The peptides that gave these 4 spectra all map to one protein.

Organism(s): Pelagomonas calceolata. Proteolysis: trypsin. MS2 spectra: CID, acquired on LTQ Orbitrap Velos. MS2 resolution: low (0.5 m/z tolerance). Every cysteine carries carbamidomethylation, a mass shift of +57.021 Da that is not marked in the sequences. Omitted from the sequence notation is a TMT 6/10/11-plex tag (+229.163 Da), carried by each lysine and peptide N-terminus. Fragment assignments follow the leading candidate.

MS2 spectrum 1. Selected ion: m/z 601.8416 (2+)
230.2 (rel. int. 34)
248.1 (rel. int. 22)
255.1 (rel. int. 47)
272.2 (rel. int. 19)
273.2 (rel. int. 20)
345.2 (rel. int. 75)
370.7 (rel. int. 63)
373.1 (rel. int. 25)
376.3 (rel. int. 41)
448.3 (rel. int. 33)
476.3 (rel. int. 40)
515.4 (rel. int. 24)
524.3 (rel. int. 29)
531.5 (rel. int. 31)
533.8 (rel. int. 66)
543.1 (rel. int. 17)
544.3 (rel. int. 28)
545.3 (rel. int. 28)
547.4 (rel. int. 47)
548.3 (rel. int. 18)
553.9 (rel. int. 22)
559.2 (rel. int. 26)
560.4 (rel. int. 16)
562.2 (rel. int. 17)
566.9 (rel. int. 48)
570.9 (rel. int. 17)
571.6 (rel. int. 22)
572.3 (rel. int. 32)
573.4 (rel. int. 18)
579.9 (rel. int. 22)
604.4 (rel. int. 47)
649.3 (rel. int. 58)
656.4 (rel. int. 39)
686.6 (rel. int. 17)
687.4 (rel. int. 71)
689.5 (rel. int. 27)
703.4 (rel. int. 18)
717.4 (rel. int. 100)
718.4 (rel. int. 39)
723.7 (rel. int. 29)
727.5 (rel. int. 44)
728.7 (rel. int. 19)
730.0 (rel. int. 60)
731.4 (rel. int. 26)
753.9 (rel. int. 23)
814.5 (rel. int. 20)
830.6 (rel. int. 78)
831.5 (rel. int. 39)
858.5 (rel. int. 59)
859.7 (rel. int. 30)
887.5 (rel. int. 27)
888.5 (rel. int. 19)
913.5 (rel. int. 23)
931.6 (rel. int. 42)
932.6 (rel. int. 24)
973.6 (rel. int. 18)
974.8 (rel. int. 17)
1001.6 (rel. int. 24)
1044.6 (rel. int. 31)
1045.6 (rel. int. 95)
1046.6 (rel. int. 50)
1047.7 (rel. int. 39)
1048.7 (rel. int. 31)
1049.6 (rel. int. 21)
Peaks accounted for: 272.2 -> y2 +PR | 656.4 -> y6 | 727.5 -> y7 +A | 858.5 -> y8 +M | 345.2 -> b1 +D | 476.3 -> b2 +M | 547.4 -> b3 +A | 604.4 -> b4 +G | 717.4 -> b5 +L | 830.6 -> b6 +L | 931.6 -> b7 +T | 913.5 -> b7-H2O | 448.3 -> a2 | 689.5 -> a5 | 548.3 -> b3 isotope | 718.4 -> b5 isotope | 728.7 -> y7 isotope | 831.5 -> b6 isotope | 859.7 -> y8 isotope | 932.6 -> b7 isotope
Top candidate: DMAGLLTPR - 99%

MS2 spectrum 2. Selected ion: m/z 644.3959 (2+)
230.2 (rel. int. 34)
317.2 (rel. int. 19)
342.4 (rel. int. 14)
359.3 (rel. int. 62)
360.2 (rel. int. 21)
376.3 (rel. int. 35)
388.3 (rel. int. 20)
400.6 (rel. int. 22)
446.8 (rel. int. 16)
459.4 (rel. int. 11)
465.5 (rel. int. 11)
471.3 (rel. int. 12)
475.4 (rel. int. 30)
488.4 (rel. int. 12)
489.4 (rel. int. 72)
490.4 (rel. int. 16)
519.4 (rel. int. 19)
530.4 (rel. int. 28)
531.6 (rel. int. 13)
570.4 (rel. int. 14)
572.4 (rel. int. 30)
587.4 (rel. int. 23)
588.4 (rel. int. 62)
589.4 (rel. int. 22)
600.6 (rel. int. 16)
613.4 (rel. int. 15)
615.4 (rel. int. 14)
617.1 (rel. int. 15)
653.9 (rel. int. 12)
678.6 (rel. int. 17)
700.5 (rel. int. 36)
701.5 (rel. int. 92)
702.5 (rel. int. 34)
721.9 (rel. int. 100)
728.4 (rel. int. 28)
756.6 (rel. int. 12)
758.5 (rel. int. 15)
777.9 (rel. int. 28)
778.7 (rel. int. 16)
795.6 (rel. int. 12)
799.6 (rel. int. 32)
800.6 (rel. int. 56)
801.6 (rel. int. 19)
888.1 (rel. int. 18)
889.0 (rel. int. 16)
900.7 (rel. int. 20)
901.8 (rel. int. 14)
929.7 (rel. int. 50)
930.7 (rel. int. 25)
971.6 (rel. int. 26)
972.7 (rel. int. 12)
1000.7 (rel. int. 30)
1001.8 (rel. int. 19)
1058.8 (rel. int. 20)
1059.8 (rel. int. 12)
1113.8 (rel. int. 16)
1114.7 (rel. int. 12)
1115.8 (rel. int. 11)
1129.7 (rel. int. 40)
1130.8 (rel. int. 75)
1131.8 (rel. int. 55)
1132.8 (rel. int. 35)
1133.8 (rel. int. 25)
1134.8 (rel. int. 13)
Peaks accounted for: 359.3 -> y3 +ALR | 488.4 -> y4 +E | 587.4 -> y5 +V | 700.5 -> y6 +L | 799.6 -> y7 +V | 900.7 -> y8 +T | 971.6 -> y9 +A | 317.2 -> b1 +S | 388.3 -> b2 +A | 489.4 -> b3 +T | 588.4 -> b4 +V | 701.5 -> b5 +L | 800.6 -> b6 +V | 929.7 -> b7 +E | 1000.7 -> b8 +A | 1113.8 -> b9 +L | 471.3 -> b3-H2O or y4-NH3 | 570.4 -> b4-H2O or y5-NH3 | 360.2 -> y3 isotope | 490.4 -> b3 isotope | 589.4 -> b4 isotope | 702.5 -> b5 isotope | 801.6 -> b6 isotope | 901.8 -> y8 isotope | 930.7 -> b7 isotope | 972.7 -> y9 isotope | 1001.8 -> b8 isotope | 1114.7 -> b9 isotope
Top candidate: SATVLVEALR - 99%

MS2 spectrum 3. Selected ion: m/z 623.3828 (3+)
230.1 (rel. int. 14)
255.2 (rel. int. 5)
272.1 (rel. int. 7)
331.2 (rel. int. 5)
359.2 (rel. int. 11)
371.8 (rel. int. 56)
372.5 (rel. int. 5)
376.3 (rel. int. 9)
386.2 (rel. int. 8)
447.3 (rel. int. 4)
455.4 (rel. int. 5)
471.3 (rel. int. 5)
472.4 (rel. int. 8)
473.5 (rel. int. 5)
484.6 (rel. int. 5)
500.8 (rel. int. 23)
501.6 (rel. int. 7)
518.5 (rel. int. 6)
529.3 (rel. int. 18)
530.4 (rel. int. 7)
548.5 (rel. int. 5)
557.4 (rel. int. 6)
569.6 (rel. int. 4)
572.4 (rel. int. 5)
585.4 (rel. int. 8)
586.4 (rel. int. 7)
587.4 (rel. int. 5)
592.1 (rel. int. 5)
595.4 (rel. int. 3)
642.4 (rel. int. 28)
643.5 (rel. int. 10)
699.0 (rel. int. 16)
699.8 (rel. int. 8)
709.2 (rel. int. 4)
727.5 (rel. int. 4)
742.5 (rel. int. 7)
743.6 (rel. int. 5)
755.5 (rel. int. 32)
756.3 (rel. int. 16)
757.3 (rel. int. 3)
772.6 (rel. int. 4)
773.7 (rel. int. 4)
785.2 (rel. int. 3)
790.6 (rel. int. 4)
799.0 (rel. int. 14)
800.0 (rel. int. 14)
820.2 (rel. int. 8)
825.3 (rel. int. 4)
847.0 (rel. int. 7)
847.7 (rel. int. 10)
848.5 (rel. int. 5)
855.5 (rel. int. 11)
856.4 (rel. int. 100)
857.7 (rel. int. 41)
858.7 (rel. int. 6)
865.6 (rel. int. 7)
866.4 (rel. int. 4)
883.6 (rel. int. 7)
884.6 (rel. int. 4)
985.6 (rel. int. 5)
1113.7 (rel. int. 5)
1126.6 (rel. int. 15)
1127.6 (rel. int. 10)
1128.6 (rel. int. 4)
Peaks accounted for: 272.1 -> y2 +PR | 742.5 -> y4 +IK | 371.8 -> y4(2+) | 857.7 -> y5 +D | 985.6 -> y6 +Q | 1113.7 -> y7 +Q | 557.4 -> y7(2+) | 699.0 -> y10(2+) +GLI | 359.2 -> b1 +E | 472.4 -> b2 +L | 529.3 -> b3 +G | 642.4 -> b4 +L | 883.6 -> b6 +IQ | 1126.6 -> b8 +QD | 799.0 -> b10(2+) +IK | 847.7 -> b11(2+) +P | 865.6 -> b6-H2O | 331.2 -> a1 | 727.5 -> a5 | 755.5 -> b5 or y11(2+) | 530.4 -> b3 isotope | 643.5 -> b4 isotope | 858.7 -> y5 isotope | 866.4 -> b6-H2O isotope | 884.6 -> b6 isotope | 1127.6 -> b8 isotope
Top candidate: ELGLIQQDIKPR - 99%

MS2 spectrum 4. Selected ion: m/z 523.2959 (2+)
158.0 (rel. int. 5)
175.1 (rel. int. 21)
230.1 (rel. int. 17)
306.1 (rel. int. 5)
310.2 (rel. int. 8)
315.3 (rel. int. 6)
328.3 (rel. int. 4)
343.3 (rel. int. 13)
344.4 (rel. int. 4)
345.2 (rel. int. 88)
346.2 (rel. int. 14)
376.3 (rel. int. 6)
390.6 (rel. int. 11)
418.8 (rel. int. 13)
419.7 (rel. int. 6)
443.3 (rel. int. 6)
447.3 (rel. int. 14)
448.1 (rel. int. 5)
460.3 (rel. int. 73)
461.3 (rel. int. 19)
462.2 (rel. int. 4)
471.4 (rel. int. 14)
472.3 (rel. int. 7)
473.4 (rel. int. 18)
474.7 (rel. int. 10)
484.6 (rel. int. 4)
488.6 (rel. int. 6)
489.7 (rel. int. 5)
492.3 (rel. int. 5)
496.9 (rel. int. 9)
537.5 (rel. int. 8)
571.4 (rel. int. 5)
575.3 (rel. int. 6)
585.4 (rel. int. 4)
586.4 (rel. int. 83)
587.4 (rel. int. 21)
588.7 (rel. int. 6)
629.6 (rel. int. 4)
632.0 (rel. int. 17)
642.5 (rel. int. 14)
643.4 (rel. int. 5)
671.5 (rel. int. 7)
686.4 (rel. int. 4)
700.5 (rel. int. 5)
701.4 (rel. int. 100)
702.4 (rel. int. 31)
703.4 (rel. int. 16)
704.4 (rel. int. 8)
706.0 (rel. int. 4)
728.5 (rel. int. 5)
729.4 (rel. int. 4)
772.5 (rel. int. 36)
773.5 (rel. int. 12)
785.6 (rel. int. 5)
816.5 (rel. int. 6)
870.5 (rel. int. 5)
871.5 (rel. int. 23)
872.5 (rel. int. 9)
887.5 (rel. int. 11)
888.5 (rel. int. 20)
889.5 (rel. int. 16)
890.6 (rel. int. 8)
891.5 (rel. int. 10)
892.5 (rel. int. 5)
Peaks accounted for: 175.1 -> y1 +R | 345.2 -> y3 +AV | 460.3 -> y4 +D | 575.3 -> y5 +D | 703.4 -> y6 +Q | 343.3 -> b1 +L | 471.4 -> b2 +Q | 586.4 -> b3 +D | 701.4 -> b4 +D | 772.5 -> b5 +A | 871.5 -> b6 +V | 158.0 -> y1-NH3 | 328.3 -> y3-NH3 | 686.4 -> y6-NH3 | 315.3 -> a1 | 461.3 -> y4 isotope | 587.4 -> b3 isotope | 702.4 -> b4 isotope | 704.4 -> y6 isotope | 773.5 -> b5 isotope | 872.5 -> b6 isotope
Top candidate: LQDDAVR - 99%

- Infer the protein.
  Pyruvate carboxylase (PCAL00307_LOCUS7066, A0A7S3ZRU9).

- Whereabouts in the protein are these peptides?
  LQDDAVR (307-313), ELGLIQQDIKPR (376-387), DMAGLLTPR (773-781), SATVLVEALR (782-791).

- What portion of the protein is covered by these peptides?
  Of 1219 residues, they cover 38 (3%).